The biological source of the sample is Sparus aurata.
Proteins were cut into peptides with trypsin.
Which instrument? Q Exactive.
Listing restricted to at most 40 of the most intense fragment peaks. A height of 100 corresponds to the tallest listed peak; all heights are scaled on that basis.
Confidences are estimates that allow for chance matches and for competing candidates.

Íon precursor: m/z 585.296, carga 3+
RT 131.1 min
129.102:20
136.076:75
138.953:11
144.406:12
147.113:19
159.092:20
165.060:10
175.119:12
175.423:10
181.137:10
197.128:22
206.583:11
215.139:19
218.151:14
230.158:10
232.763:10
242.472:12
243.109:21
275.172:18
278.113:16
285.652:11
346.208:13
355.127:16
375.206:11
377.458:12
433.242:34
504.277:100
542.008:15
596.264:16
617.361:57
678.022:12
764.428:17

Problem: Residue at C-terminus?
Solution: Lysine, written K.

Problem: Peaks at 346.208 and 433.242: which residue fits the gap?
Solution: The spacing of 87.034 matches serine (S), whose residue mass is 87.032.

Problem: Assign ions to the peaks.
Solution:
- y1 +K, 147.11
- y2 +A, 218.15
- y3 +G, 275.17
- y4 +A, 346.21
- y5 +S, 433.24
- y6 +A, 504.28
- y7 +L, 617.36
- y8 +F, 764.43
- y1-H2O, 129.10
- b5-H2O, 596.26
- a2, 215.14
- internal NQ, 243.11
- internal YN, 278.11
- imm(Y), 136.08

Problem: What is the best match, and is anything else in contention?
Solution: EINQEVYNFLASAGAK
Certainty: secure

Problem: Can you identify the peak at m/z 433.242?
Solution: You are looking at y5 at m/z 433.242, which corresponds to the last 5 residues (SAGAK), charge 1+.

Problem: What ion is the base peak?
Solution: m/z 504.277 corresponds to y6, i.e. the last 6 residues (ASAGAK), charge 1+.